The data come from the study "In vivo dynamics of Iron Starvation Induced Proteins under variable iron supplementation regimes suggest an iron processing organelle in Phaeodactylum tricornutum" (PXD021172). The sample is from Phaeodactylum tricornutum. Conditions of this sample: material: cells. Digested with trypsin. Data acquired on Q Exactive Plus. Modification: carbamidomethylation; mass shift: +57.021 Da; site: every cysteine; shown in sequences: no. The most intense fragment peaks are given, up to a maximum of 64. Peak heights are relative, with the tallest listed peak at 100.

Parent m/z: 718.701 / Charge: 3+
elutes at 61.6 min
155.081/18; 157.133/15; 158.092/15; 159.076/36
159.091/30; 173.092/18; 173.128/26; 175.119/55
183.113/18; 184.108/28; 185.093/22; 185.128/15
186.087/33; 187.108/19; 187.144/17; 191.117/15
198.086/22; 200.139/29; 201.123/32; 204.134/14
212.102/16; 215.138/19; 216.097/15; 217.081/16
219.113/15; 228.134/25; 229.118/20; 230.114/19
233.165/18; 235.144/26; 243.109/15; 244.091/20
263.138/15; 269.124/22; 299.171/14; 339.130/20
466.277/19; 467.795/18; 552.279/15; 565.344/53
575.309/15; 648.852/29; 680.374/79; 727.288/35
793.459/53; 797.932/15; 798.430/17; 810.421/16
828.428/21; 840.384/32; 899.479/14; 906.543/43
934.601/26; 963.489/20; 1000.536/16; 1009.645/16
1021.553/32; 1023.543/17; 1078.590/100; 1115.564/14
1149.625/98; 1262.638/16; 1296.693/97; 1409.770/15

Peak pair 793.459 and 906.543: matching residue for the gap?
Delta = 113.084; match: leucine or isoleucine (L/I) (residue mass 113.084).

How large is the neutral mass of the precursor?
Result 2153.081 Da; calc: (m/z − 1.00728) × 3.

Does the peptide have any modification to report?
Modifications to report: none.

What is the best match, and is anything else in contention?
  AGTGGSEANIFAGDLLDVYRK | 0.99

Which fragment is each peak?
466.277: y3, 565.344: y4, 680.374: y5, 793.459: y6, 906.543: y7, 1078.590: y9, 1149.625: y10, 575.309: y10++, 1296.693: y11, 648.852: y11++, 1409.770: y12, 797.932: y14++, 230.114: b3, 212.102: b3-H2O, 269.124: b4-H2O, 840.384: b10-H2O, 158.092: int AN-CO, 159.076: int GT, 186.087: int AN, 191.117: int FA-CO, 198.086: int GTG-H2O, 200.139: int NI-CO, 201.123: int DL-CO, 216.097: int GTG, 217.081: int SE, 219.113: int FA, 228.134: int NI, 229.118: int DL, 235.144: int VY-CO, 244.091: int AGD, 263.138: int VY, 299.171: int ANI, 798.430: y14++ isotope

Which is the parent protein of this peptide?
Prokaryotic-type class I peptide chain release factors domain-containing protein (PTTT1_LOCUS13388, A0A8J9S5R7), residues 117 to 137.

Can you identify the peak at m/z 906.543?
You are looking at y7 at m/z 906.543, which corresponds to the last 7 residues (LLDVYRK), charge 1+.

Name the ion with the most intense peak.
The identity of the m/z 1078.590 peak is y9: the last 9 residues (GDLLDVYRK), charge 1+.